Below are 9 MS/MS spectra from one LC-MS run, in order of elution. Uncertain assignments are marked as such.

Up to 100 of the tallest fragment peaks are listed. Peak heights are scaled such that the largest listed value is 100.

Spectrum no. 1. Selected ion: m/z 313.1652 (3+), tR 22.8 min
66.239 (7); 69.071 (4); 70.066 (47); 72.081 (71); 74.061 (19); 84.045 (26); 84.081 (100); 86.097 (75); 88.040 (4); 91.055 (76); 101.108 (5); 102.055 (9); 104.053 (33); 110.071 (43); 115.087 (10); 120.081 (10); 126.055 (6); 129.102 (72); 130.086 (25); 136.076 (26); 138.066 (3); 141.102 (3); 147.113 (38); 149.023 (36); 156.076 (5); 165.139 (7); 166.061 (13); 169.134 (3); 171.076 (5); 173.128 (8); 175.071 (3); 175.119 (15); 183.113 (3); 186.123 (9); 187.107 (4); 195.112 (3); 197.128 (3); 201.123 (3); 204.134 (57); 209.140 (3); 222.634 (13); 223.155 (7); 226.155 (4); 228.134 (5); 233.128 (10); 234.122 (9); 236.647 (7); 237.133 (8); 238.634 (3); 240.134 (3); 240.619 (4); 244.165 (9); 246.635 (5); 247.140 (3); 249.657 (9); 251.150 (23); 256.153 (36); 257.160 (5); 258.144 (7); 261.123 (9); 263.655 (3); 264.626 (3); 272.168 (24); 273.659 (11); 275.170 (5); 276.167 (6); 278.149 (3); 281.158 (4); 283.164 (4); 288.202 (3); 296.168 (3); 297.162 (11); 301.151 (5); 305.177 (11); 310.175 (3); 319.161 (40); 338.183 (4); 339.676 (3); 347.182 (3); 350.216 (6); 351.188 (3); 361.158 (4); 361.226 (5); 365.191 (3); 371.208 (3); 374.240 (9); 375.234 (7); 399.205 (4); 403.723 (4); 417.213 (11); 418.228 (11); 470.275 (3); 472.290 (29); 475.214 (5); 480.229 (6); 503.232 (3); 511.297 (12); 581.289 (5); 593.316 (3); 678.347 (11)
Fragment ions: y1 at 147.113, y1++ at 74.061, y2 at 204.134, y3 at 319.161, y4 at 418.228, y5 at 581.289, y6 at 678.347, y6++ at 339.676, y7++ at 403.723, y1-H2O at 129.102, y1-NH3 at 130.086, y2-H2O at 186.123, y2-NH3 at 187.107, y3-H2O at 301.151, b4-NH3 at 503.232, internal PYVD at 475.214, immonium P at 70.066, immonium V at 72.081, immonium K-NH3 at 84.081, immonium D at 88.040, immonium K at 101.108, immonium M at 104.053, immonium Y at 136.076
Suggested sequence: MKPYVDGK (prob. 99%)
Explained intensity: 44% | Protein's organism: Mus musculus

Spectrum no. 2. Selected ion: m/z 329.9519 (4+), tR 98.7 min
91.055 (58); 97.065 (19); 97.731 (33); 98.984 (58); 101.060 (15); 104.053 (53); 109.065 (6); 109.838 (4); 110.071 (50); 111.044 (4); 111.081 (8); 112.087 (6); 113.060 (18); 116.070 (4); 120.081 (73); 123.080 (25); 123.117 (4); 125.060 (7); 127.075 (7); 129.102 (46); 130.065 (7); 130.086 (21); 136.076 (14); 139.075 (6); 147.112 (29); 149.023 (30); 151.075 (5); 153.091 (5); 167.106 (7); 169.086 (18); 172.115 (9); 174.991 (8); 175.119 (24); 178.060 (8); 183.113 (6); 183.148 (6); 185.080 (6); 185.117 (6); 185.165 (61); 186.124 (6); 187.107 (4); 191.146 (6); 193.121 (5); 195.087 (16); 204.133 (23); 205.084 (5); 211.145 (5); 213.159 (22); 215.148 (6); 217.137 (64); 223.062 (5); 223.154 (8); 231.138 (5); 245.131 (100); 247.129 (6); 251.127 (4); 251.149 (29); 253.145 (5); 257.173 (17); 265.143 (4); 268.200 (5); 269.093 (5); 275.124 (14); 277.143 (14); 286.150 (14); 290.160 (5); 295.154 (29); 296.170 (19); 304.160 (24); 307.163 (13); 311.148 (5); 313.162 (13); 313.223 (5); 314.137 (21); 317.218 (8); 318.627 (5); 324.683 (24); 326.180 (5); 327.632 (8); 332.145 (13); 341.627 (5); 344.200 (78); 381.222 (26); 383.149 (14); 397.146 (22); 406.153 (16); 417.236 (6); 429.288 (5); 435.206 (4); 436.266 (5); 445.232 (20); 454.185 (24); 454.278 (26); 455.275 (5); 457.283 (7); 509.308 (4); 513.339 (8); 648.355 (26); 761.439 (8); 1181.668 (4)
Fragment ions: y1 at 147.112, y2 at 204.133, y3 at 317.218, y4 at 454.278, y5++ at 296.170, y6 at 648.355, y6++ at 324.683, y7 at 761.439, y7++ at 381.222, b2 at 245.131, b3 at 344.200, b4 at 457.283, y1-H2O at 129.102, y1-NH3 at 130.086, y2-H2O at 186.124, y2-NH3 at 187.107, y4-H2O at 436.266, a2 at 217.137, a4 at 429.288, internal GHH at 332.145, internal LGHH at 445.232, immonium M at 104.053, immonium H at 110.071
Suggested sequence: MIVIVLGHHLGK (prob. 99%)
Explained intensity: 40%

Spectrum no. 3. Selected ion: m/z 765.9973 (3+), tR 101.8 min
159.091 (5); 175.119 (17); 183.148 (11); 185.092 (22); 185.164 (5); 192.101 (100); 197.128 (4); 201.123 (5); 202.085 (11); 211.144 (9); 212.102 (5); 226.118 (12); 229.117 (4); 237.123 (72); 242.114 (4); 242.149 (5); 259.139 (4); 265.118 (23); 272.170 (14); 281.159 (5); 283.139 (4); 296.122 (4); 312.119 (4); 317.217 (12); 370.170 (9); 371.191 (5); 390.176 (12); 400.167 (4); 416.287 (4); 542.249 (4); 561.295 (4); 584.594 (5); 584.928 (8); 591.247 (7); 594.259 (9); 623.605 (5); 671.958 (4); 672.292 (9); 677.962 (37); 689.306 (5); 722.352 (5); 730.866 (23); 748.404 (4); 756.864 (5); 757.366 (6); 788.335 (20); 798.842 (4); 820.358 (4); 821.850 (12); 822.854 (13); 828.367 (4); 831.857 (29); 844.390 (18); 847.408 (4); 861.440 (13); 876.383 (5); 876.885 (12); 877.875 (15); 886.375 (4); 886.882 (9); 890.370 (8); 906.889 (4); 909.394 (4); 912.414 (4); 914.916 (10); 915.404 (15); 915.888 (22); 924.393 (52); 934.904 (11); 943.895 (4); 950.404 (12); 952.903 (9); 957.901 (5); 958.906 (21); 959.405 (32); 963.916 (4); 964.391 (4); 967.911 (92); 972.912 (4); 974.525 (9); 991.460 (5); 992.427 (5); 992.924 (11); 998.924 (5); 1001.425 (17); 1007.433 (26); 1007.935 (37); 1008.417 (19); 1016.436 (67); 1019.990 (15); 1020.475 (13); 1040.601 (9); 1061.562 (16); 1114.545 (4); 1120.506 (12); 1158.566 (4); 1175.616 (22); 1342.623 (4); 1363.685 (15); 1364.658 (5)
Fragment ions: no assignments
Suggested sequence: unknown

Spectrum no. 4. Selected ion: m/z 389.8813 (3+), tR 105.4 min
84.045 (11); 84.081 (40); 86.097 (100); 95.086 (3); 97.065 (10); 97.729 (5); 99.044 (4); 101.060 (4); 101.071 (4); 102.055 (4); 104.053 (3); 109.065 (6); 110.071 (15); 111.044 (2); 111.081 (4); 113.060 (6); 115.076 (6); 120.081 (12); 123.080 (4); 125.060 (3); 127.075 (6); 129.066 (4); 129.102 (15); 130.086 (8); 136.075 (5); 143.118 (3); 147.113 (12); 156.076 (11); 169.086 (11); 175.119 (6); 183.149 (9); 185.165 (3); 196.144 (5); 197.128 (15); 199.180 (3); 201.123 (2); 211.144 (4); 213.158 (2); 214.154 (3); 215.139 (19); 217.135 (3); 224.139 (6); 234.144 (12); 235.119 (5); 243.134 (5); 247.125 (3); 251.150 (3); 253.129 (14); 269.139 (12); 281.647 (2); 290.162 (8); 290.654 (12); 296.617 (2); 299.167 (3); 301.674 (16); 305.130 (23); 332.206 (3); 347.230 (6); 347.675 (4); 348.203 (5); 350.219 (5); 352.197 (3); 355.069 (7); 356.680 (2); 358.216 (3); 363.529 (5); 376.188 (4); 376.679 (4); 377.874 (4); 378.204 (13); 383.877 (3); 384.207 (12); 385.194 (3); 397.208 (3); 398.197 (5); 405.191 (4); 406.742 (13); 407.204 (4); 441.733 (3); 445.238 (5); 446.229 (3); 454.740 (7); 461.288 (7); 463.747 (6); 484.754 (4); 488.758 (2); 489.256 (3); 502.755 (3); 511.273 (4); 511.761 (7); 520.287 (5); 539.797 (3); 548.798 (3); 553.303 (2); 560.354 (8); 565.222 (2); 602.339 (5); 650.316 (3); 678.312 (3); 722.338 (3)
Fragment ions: y1 at 147.113, y2 at 234.144, y3 at 347.230, y6++ at 356.680, y7++ at 407.204, y8++ at 463.747, y9++ at 520.287, b6 at 722.338, y1-H2O at 129.102, y1-NH3 at 130.086, y4-NH3++ at 215.139, y6-H2O++ at 347.675, y7-H2O++ at 398.197, y8-H2O++ at 454.740, b2-H2O at 224.139, a1 at 101.071, a2 at 214.154, parent-H2O+++ at 383.877, parent-NH3+++ at 384.207, immonium Q-NH3 at 84.045, immonium K-NH3 at 84.081, immonium L/I at 86.097
Suggested sequence: QLITDLVISK with a calcium ion in place of two protons (+37.947 Da) (unlocalised) (prob. 90%)
Protein's organism: Mus musculus

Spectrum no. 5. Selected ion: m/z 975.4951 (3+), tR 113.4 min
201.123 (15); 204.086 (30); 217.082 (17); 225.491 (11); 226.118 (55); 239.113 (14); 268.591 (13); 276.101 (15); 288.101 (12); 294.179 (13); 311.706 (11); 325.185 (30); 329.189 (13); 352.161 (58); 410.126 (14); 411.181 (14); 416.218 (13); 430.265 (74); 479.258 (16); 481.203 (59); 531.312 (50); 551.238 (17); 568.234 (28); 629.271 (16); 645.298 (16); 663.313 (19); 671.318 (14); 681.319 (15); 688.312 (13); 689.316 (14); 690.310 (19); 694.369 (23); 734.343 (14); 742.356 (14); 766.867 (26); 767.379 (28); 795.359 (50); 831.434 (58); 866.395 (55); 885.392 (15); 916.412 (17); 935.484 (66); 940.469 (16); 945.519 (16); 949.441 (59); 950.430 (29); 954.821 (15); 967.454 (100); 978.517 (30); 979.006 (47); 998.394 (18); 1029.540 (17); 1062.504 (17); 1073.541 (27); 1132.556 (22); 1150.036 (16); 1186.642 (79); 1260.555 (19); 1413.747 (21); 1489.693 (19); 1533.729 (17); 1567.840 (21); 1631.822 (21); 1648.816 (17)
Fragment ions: y4 at 430.265, y5 at 531.312, y6 at 694.369, y7 at 831.434, y7++ at 416.218, y10 at 1186.642, y14 at 1631.822, y17++ at 978.517, b3 at 352.161, b4 at 481.203, b5 at 568.234, b6 at 681.319, b7 at 795.359, b8 at 866.395, b9 at 967.454, y14-CH4SO at 1567.840, b6-H2O at 663.313, b9-H2O at 949.441, internal SL at 201.123, internal ES at 217.082, internal PQ at 226.118, internal M[Oxidation]Q at 276.101, internal PQV at 325.185, internal PQVAM[Oxidation]Q at 671.318
Suggested sequence: VDHESLNATPQVAM[Oxidation]QVLEIHYTPSVK isolated at M+2 (prob. 90%); alternatively VDHESLNATPQ[Deamidated]VAM[Oxidation]QVLEIHYTPSVK isolated at M+1 (prob. 5%)
Either deamidation, or the instrument picked a heavier isotope.
Explained intensity: 55% | Protein's organism: Mus musculus

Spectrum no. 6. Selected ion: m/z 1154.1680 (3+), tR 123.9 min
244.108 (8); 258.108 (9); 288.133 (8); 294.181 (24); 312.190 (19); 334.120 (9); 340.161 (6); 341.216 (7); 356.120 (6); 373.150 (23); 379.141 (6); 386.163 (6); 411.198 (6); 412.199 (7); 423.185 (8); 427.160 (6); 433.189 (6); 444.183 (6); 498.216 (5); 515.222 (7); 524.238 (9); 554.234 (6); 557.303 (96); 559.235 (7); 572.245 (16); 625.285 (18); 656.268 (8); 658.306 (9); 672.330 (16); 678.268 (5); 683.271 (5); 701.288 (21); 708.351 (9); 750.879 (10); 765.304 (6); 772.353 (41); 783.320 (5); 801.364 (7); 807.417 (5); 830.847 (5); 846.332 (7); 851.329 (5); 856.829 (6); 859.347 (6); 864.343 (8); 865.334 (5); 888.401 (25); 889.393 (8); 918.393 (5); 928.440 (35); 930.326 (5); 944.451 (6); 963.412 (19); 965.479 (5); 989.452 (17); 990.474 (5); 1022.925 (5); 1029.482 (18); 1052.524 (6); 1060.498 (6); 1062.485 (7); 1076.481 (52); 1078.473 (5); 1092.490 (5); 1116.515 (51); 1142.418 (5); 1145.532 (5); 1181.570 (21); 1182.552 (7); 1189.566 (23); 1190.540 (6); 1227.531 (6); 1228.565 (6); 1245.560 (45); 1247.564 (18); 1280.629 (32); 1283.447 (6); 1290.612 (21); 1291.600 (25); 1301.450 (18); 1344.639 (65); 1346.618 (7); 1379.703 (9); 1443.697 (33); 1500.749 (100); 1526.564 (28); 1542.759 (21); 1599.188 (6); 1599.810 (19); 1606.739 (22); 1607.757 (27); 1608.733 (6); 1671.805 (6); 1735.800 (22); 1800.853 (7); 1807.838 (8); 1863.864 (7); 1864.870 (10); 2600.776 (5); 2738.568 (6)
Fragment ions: y5 at 557.303, y6 at 672.330, y7 at 801.364, y8 at 888.401, y9 at 989.452, y10 at 1076.481, y11 at 1189.566, y12 at 1290.612, y14 at 1500.749, y14++ at 750.879, y15 at 1599.810, b3 at 379.141, b12 at 1301.450, b14 at 1526.564, b7-H2O at 765.304, b12-H2O at 1283.447, internal PIT-H2O at 294.181, internal PIT at 312.190, internal PNQ at 340.161, internal PNQA at 411.198, internal PQW at 412.199, internal WM[Oxidation]V at 433.189, internal PQWM[Oxidation] at 559.235
Suggested sequence: FC[Carbamidomethyl]ASGPYGGEDC[Carbamidomethyl]PQWM[Oxidation]VPITISTSEDPNQAK isolated at M+2 (prob. 90%)
Explained intensity: 36% | Protein's organism: Mus musculus

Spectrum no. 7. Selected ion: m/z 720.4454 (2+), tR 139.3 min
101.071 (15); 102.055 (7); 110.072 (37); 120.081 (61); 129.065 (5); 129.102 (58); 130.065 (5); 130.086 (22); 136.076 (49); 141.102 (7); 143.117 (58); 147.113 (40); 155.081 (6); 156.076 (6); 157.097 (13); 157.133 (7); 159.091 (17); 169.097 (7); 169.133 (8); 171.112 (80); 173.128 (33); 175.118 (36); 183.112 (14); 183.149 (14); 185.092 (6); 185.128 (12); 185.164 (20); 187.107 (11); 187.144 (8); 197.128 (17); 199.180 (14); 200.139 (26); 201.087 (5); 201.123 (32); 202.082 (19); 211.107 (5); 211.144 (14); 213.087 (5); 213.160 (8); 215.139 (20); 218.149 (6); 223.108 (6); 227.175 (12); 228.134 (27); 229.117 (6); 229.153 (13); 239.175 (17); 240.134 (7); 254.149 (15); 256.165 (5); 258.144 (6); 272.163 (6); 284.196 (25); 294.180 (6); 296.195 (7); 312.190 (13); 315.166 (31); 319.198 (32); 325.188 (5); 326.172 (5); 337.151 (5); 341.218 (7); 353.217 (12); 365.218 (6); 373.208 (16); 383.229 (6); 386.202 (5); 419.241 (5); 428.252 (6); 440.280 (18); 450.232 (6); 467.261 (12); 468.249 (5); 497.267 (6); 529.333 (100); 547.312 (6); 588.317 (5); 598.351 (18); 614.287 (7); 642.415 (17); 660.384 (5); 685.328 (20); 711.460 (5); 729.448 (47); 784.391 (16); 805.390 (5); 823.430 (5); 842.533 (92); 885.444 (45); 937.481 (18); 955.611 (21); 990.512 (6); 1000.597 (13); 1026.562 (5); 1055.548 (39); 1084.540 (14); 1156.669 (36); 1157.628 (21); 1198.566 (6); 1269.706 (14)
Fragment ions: y1 at 147.113, y2 at 218.149, y3 at 319.198, y5 at 529.333, y6 at 642.415, y7 at 729.448, y8 at 842.533, y9 at 955.611, b2 at 171.112, b3 at 284.196, b6 at 598.351, y1-H2O at 129.102, y1-NH3 at 130.086, y2-H2O at 200.139, y2-NH3 at 201.123, b4-H2O at 353.217, b5-H2O at 467.261, b5-NH3 at 468.249, a2 at 143.117, internal PIT-H2O at 294.180, internal PIT at 312.190, internal ISN at 315.166, internal NIL at 341.218, internal PITA at 383.229, internal ISNI at 428.252
Suggested sequence: AVISNILSLPITAK (prob. 99%)
Explained intensity: 43% | Protein's organism: Mus musculus

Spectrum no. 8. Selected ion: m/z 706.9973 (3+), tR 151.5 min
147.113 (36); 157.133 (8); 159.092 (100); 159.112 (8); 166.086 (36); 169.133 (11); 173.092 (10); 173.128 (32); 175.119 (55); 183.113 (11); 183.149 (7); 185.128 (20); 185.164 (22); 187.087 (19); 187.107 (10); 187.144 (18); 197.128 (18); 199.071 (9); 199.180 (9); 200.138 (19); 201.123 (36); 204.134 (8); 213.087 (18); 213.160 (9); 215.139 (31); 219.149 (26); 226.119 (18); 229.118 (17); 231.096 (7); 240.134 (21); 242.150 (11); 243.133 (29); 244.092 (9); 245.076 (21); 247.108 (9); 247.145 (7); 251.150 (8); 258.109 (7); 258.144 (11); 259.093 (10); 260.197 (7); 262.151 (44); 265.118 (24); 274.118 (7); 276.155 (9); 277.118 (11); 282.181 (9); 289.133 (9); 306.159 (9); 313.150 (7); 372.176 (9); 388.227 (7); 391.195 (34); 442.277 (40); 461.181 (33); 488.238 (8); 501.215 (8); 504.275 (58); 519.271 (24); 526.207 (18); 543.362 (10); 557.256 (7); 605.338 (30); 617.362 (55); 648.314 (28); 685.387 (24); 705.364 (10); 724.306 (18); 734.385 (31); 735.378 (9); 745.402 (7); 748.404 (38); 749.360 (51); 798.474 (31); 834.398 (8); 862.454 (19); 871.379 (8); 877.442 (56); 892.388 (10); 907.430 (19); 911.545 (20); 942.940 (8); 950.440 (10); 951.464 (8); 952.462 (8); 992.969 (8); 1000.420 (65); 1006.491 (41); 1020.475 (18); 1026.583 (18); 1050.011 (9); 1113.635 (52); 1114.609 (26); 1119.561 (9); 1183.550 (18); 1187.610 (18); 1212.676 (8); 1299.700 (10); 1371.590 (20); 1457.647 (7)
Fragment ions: y1 at 175.119, y2 at 262.151, y3 at 391.195, y4 at 504.275, y5 at 617.362, y6 at 748.404, y7 at 877.442, y8 at 1006.491, y9 at 1119.561, b2 at 251.150, b4 at 526.207, b6 at 724.306, b7 at 871.379, b8 at 1000.420, b9++ at 557.256, b11 at 1371.590, internal ELE at 372.176
Suggested sequence: LHC[Carbamidomethyl]DPTFELEEMILESR (prob. 99%)
Explained intensity: 27% | Protein's organism: Mus musculus

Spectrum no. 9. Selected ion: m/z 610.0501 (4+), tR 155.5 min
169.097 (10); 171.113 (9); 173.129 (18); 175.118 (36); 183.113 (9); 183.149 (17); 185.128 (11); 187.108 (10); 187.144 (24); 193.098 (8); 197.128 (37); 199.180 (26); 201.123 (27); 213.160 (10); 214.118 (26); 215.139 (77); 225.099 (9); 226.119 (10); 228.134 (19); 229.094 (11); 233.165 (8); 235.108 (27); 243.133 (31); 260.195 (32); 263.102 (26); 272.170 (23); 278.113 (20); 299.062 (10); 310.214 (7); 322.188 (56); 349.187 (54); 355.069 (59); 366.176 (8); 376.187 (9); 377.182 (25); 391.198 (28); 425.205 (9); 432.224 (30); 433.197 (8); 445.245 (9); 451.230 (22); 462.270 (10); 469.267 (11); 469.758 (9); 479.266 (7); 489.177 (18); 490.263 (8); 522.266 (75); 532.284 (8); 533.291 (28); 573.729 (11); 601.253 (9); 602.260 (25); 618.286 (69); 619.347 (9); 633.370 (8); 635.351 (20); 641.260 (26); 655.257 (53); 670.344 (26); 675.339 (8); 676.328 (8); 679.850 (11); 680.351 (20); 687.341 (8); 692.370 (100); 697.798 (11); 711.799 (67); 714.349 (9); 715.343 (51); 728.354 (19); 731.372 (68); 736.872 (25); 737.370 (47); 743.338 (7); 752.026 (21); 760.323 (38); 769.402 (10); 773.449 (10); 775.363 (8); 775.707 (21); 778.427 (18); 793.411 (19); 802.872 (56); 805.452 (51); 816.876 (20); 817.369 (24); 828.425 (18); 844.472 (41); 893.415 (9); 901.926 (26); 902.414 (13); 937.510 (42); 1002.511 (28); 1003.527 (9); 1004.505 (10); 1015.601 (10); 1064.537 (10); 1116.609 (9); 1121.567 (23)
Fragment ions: y1 at 175.118, y2 at 322.188, y3 at 451.230, y3++ at 226.119, y4 at 522.266, y5 at 635.351, y6 at 692.370, y7 at 805.452, y9 at 1015.601, y17+++ at 675.339, y20+++ at 775.363, b2 at 185.128, b7 at 728.354, b10++ at 573.729, b11++ at 655.257, b12++ at 711.799, b13++ at 760.323, b14++ at 816.876, b16++ at 901.926, b16-NH3++ at 893.415
Suggested sequence: IANDNSLNHEYLPILGLAEFR plus a calcium ion in place of two protons (+37.947 Da), site not determined (prob. 90%)
Protein's organism: Mus musculus

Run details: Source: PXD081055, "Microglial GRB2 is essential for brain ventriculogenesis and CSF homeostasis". This sample is of Mus musculus origin. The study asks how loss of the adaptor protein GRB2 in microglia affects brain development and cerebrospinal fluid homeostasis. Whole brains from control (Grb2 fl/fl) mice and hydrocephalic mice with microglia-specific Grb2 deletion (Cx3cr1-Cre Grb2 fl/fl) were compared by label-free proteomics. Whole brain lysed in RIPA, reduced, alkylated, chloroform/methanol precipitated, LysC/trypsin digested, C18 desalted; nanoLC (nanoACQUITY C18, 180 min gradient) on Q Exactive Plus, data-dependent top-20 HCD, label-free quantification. Sample conditions: material: whole brain; genotype: wild type (Grb2 fl/fl control). The proteins were cleaved with trypsin. Acquisition: HCD on Q Exactive Plus.